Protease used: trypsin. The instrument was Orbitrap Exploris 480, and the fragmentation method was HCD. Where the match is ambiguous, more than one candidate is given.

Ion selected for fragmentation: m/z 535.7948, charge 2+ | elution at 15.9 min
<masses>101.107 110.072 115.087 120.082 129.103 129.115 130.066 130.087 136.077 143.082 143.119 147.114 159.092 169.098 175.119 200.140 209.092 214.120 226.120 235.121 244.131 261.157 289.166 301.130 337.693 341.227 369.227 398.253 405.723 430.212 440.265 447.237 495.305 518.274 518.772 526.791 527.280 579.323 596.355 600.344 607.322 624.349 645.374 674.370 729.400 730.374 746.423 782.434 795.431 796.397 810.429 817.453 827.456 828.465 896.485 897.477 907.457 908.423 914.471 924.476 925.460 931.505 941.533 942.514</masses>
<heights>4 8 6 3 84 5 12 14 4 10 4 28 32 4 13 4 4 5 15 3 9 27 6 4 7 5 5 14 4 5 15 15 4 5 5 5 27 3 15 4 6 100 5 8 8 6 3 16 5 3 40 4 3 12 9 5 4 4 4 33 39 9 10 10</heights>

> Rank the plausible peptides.
RALGPEWNK (confidence 99%)

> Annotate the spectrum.
101.107 -> imm(K), 129.103 -> y1-H2O+, 129.115 -> a1+, 130.087 -> y1-NH3+, 147.114 -> y1+, 159.092 -> imm(W), 244.131 -> y2-NH3+, 261.157 -> y2+, 301.130 -> int WN, 398.253 -> b4+, 405.723 -> b7++, 430.212 -> y3-NH3+, 447.237 -> y3+, 495.305 -> b5+, 526.791 -> p-H2O++, 527.280 -> p-NH3++, 596.355 -> a6+, 607.322 -> b6-NH3+, 624.349 -> b6+, 782.434 -> a7+, 810.429 -> b7+, 914.471 -> y8+, 924.476 -> b8+

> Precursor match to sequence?
+7.6 ppm, based on a calculated m/z of 535.7907.